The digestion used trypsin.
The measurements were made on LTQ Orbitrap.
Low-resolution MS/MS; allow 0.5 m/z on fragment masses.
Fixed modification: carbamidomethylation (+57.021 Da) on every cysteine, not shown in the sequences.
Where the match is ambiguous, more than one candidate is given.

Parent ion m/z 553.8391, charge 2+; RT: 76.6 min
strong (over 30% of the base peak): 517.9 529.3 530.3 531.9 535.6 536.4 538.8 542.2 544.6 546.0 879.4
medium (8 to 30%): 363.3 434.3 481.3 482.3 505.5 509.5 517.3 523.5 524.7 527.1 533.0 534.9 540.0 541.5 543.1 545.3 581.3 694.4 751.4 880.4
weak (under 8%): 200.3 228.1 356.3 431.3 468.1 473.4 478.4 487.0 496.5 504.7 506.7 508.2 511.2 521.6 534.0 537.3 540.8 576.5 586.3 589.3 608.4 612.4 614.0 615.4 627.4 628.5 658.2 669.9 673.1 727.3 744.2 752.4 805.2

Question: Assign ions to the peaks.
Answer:
228.1  b2
356.3  b3
363.3  y3
434.3  y4
508.2  b5-H2O
544.6  p-H2O++
581.3  y5
694.4  y6
727.3  b7-NH3
744.2  b7
751.4  y7
752.4  y7 isotope
879.4  y8
880.4  y8 isotope

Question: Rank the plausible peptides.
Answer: NIQGLFAPLK[+6.0201]
Assignment confidence: 0.99

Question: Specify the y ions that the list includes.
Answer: y3, y4, y5, y6, y7 and y8.

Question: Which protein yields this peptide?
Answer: Proteasome maturation protein (Pomp, Q9CQT5), residues 69 to 78.